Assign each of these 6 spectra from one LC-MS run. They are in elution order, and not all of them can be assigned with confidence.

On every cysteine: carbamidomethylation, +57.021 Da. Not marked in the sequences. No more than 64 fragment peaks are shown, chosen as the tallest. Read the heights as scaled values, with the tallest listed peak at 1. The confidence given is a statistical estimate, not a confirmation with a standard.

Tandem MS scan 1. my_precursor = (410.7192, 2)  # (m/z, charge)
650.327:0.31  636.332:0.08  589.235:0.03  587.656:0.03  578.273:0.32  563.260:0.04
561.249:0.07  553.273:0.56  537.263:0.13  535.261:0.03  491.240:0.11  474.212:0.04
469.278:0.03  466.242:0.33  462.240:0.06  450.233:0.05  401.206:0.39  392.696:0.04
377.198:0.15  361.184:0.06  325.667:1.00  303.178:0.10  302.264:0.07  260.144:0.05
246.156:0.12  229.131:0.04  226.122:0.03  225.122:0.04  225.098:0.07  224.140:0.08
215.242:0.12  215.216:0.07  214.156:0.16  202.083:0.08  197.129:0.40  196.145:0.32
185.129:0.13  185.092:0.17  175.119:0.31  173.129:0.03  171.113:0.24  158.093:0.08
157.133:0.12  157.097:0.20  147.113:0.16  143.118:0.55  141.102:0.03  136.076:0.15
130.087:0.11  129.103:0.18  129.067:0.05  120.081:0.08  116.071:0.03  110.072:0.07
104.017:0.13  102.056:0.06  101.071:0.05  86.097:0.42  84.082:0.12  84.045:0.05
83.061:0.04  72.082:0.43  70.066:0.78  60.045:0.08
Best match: VAPSYGAR
Estimated probability: 99%
Formula: C36H57N11O11
Precursor mass error: -0.1 ppm
Bonds covered: 7 of 7
Marked peaks:
650.327:0.31 [y6]  636.332:0.08 [unknown]  589.235:0.03 [unknown]  587.656:0.03 [unknown]  578.273:0.32 [unknown]  563.260:0.04 [unknown]
561.249:0.07 [unknown]  553.273:0.56 [y5]  537.263:0.13 [unknown]  535.261:0.03 [y5-H2O]  491.240:0.11 [unknown]  474.212:0.04 [unknown]
469.278:0.03 [unknown]  466.242:0.33 [y4]  462.240:0.06 [unknown]  450.233:0.05 [unknown]  401.206:0.39 [unknown]  392.696:0.04 [unknown]
377.198:0.15 [unknown]  361.184:0.06 [y7++]  325.667:1.00 [y6++]  303.178:0.10 [y3]  302.264:0.07 [unknown]  260.144:0.05 [unknown]
246.156:0.12 [y2]  229.131:0.04 [y2-NH3]  226.122:0.03 [unknown]  225.122:0.04 [unknown]  225.098:0.07 [unknown]  224.140:0.08 [unknown]
215.242:0.12 [unknown]  215.216:0.07 [unknown]  214.156:0.16 [unknown]  202.083:0.08 [unknown]  197.129:0.40 [unknown]  196.145:0.32 [unknown]
185.129:0.13 [unknown]  185.092:0.17 [PS internal]  175.119:0.31 [y1]  173.129:0.03 [unknown]  171.113:0.24 [b2]  158.093:0.08 [y1-NH3]
157.133:0.12 [unknown]  157.097:0.20 [PS-CO internal]  147.113:0.16 [unknown]  143.118:0.55 [a2]  141.102:0.03 [unknown]  136.076:0.15 [Imm-Y]
130.087:0.11 [unknown]  129.103:0.18 [unknown]  129.067:0.05 [GA internal]  120.081:0.08 [unknown]  116.071:0.03 [unknown]  110.072:0.07 [unknown]
104.017:0.13 [unknown]  102.056:0.06 [unknown]  101.071:0.05 [GA-CO internal]  86.097:0.42 [unknown]  84.082:0.12 [unknown]  84.045:0.05 [unknown]
83.061:0.04 [unknown]  72.082:0.43 [Imm-V]  70.066:0.78 [Imm-P]  60.045:0.08 [Imm-S]

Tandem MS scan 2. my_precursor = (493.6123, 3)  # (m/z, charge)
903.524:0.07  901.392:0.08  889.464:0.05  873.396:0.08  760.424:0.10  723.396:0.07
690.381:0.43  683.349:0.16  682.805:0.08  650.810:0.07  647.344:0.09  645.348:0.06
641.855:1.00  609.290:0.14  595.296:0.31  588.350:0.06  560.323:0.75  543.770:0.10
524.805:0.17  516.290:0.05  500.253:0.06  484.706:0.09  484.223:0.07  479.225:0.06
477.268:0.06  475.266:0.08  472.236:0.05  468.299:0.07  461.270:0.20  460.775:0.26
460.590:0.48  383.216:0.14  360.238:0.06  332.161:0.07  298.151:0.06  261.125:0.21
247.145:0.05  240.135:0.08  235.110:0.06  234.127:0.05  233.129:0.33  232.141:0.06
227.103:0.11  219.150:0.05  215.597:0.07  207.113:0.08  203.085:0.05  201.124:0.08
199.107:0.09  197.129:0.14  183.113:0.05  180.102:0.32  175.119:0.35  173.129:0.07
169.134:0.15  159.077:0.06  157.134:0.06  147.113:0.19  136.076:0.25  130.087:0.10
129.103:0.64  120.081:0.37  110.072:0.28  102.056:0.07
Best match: VPYAQPAQRPPVR
Estimated probability: 99%
Formula: C67H107N21O17
Precursor mass error: -0.2 ppm
Bonds covered: 6 of 12
Marked peaks:
903.524:0.07 [y8-NH3]  901.392:0.08 [unknown]  889.464:0.05 [unknown]  873.396:0.08 [unknown]  760.424:0.10 [unknown]  723.396:0.07 [unknown]
690.381:0.43 [y12++]  683.349:0.16 [unknown]  682.805:0.08 [unknown]  650.810:0.07 [unknown]  647.344:0.09 [unknown]  645.348:0.06 [unknown]
641.855:1.00 [y11++]  609.290:0.14 [unknown]  595.296:0.31 [unknown]  588.350:0.06 [unknown]  560.323:0.75 [y10++]  543.770:0.10 [unknown]
524.805:0.17 [y9++]  516.290:0.05 [y9-NH3++]  500.253:0.06 [unknown]  484.706:0.09 [unknown]  484.223:0.07 [unknown]  479.225:0.06 [unknown]
477.268:0.06 [unknown]  475.266:0.08 [unknown]  472.236:0.05 [unknown]  468.299:0.07 [unknown]  461.270:0.20 [unknown]  460.775:0.26 [y8++]
460.590:0.48 [y12+++]  383.216:0.14 [unknown]  360.238:0.06 [unknown]  332.161:0.07 [PYA internal]  298.151:0.06 [unknown]  261.125:0.21 [unknown]
247.145:0.05 [unknown]  240.135:0.08 [unknown]  235.110:0.06 [unknown]  234.127:0.05 [unknown]  233.129:0.33 [unknown]  232.141:0.06 [unknown]
227.103:0.11 [unknown]  219.150:0.05 [unknown]  215.597:0.07 [unknown]  207.113:0.08 [unknown]  203.085:0.05 [unknown]  201.124:0.08 [unknown]
199.107:0.09 [unknown]  197.129:0.14 [b2]  183.113:0.05 [unknown]  180.102:0.32 [unknown]  175.119:0.35 [y1]  173.129:0.07 [unknown]
169.134:0.15 [a2]  159.077:0.06 [unknown]  157.134:0.06 [unknown]  147.113:0.19 [unknown]  136.076:0.25 [Imm-Y]  130.087:0.10 [unknown]
129.103:0.64 [unknown]  120.081:0.37 [unknown]  110.072:0.28 [unknown]  102.056:0.07 [unknown]

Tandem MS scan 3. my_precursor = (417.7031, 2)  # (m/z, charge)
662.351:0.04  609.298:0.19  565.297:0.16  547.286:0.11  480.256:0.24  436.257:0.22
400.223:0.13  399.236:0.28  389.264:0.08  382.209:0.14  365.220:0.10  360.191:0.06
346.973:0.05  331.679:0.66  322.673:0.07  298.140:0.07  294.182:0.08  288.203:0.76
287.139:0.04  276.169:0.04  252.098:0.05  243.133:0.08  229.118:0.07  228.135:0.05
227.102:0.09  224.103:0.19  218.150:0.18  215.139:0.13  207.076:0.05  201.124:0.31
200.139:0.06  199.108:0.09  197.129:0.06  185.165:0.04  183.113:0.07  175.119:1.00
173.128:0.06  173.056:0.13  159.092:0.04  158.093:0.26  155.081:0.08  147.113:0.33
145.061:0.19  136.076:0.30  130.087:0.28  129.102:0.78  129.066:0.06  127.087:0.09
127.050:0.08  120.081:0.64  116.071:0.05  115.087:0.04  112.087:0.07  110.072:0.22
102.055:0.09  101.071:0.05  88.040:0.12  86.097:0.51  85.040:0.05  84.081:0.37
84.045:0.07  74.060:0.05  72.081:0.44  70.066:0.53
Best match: DGPEAFAK
Estimated probability: 99%
Formula: C37H55N9O13
Precursor mass error: -0.3 ppm
Bonds covered: 7 of 7
Marked peaks:
662.351:0.04 [y6]  609.298:0.19 [unknown]  565.297:0.16 [y5]  547.286:0.11 [y5-H2O]  480.256:0.24 [unknown]  436.257:0.22 [y4]
400.223:0.13 [unknown]  399.236:0.28 [unknown]  389.264:0.08 [unknown]  382.209:0.14 [unknown]  365.220:0.10 [y3]  360.191:0.06 [y7++]
346.973:0.05 [unknown]  331.679:0.66 [y6++]  322.673:0.07 [y6-H2O++]  298.140:0.07 [PEA internal]  294.182:0.08 [unknown]  288.203:0.76 [unknown]
287.139:0.04 [unknown]  276.169:0.04 [unknown]  252.098:0.05 [b3-H2O]  243.133:0.08 [unknown]  229.118:0.07 [unknown]  228.135:0.05 [unknown]
227.102:0.09 [unknown]  224.103:0.19 [unknown]  218.150:0.18 [y2]  215.139:0.13 [unknown]  207.076:0.05 [unknown]  201.124:0.31 [y2-NH3]
200.139:0.06 [y2-H2O]  199.108:0.09 [unknown]  197.129:0.06 [unknown]  185.165:0.04 [unknown]  183.113:0.07 [unknown]  175.119:1.00 [unknown]
173.128:0.06 [unknown]  173.056:0.13 [b2]  159.092:0.04 [unknown]  158.093:0.26 [unknown]  155.081:0.08 [unknown]  147.113:0.33 [y1]
145.061:0.19 [a2]  136.076:0.30 [unknown]  130.087:0.28 [y1-NH3]  129.102:0.78 [y1-H2O]  129.066:0.06 [unknown]  127.087:0.09 [unknown]
127.050:0.08 [unknown]  120.081:0.64 [Imm-F]  116.071:0.05 [unknown]  115.087:0.04 [unknown]  112.087:0.07 [unknown]  110.072:0.22 [unknown]
102.055:0.09 [Imm-E]  101.071:0.05 [unknown]  88.040:0.12 [a1]  86.097:0.51 [unknown]  85.040:0.05 [unknown]  84.081:0.37 [Imm-K-NH3]
84.045:0.07 [Imm-E-H2O]  74.060:0.05 [unknown]  72.081:0.44 [unknown]  70.066:0.53 [Imm-P]

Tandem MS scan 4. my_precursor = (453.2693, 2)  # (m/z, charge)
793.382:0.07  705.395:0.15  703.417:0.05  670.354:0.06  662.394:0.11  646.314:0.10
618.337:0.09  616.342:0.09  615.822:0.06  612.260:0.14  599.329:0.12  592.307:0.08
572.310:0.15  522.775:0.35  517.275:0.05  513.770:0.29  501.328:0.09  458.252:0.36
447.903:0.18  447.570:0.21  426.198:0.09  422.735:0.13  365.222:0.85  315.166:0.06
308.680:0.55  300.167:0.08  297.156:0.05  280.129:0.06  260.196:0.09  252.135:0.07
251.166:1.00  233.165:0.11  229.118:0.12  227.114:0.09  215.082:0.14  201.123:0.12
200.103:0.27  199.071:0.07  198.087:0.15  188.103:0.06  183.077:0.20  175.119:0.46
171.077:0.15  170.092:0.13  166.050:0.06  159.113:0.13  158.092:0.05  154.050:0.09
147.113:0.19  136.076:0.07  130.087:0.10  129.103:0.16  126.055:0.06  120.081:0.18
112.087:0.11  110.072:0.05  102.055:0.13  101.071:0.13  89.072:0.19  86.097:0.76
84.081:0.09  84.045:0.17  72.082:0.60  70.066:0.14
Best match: SRGFGILR
Estimated probability: 60%
Not ruled out: other - 40%
Marked peaks:
793.382:0.07 [unknown]  705.395:0.15 [unknown]  703.417:0.05 [unknown]  670.354:0.06 [unknown]  662.394:0.11 [y6]  646.314:0.10 [unknown]
618.337:0.09 [b6]  616.342:0.09 [unknown]  615.822:0.06 [unknown]  612.260:0.14 [unknown]  599.329:0.12 [unknown]  592.307:0.08 [unknown]
572.310:0.15 [unknown]  522.775:0.35 [unknown]  517.275:0.05 [unknown]  513.770:0.29 [unknown]  501.328:0.09 [unknown]  458.252:0.36 [unknown]
447.903:0.18 [unknown]  447.570:0.21 [unknown]  426.198:0.09 [unknown]  422.735:0.13 [unknown]  365.222:0.85 [unknown]  315.166:0.06 [unknown]
308.680:0.55 [unknown]  300.167:0.08 [unknown]  297.156:0.05 [unknown]  280.129:0.06 [unknown]  260.196:0.09 [unknown]  252.135:0.07 [unknown]
251.166:1.00 [unknown]  233.165:0.11 [unknown]  229.118:0.12 [unknown]  227.114:0.09 [b2-NH3]  215.082:0.14 [unknown]  201.123:0.12 [unknown]
200.103:0.27 [unknown]  199.071:0.07 [unknown]  198.087:0.15 [unknown]  188.103:0.06 [unknown]  183.077:0.20 [unknown]  175.119:0.46 [y1]
171.077:0.15 [unknown]  170.092:0.13 [unknown]  166.050:0.06 [unknown]  159.113:0.13 [unknown]  158.092:0.05 [y1-NH3]  154.050:0.09 [unknown]
147.113:0.19 [unknown]  136.076:0.07 [unknown]  130.087:0.10 [unknown]  129.103:0.16 [unknown]  126.055:0.06 [unknown]  120.081:0.18 [Imm-F]
112.087:0.11 [Imm-R-NH3]  110.072:0.05 [unknown]  102.055:0.13 [unknown]  101.071:0.13 [unknown]  89.072:0.19 [unknown]  86.097:0.76 [Imm-L/I]
84.081:0.09 [unknown]  84.045:0.17 [unknown]  72.082:0.60 [unknown]  70.066:0.14 [unknown]

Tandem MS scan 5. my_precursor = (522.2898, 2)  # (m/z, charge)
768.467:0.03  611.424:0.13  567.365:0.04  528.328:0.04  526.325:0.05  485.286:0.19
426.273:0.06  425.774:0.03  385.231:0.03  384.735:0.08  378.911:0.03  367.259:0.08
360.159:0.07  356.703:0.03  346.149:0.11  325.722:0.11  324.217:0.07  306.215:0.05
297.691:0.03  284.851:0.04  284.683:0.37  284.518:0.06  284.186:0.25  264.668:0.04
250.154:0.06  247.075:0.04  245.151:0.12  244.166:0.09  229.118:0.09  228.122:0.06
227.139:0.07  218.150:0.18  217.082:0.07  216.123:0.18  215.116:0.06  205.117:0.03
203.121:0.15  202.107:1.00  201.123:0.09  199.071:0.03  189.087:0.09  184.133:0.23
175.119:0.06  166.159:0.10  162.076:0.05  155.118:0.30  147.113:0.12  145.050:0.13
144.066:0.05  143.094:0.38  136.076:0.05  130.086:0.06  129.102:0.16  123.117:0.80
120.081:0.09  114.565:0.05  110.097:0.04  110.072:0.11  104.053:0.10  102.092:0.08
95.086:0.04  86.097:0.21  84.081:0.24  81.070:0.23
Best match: unassigned

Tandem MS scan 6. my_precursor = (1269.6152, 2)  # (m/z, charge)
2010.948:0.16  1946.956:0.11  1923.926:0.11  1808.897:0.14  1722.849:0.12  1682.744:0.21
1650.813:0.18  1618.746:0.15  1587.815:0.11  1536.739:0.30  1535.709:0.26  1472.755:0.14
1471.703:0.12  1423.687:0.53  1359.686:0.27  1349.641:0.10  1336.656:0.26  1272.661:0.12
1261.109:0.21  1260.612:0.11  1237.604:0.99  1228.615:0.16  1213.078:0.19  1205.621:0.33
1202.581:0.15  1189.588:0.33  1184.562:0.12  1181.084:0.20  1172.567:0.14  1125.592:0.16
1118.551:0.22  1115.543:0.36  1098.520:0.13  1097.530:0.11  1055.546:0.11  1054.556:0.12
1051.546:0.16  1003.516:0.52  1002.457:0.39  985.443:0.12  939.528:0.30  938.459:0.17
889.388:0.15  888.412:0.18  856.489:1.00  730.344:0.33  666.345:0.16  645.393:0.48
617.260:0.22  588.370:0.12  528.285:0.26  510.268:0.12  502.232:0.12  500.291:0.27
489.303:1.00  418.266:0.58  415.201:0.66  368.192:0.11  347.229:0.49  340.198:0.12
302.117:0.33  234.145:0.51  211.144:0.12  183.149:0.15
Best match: unassigned

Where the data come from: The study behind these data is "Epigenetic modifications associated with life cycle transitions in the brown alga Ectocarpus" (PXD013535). Species sampled: Ectocarpus siliculosus. Sample conditions: strain: Ec32; material: histones from isolated nuclei; extract: acid-extracted histones, SDS-PAGE gel band, protease digest. The proteins underwent trypsin digestion. Spectra were recorded on Q Exactive HF-X using HCD fragmentation.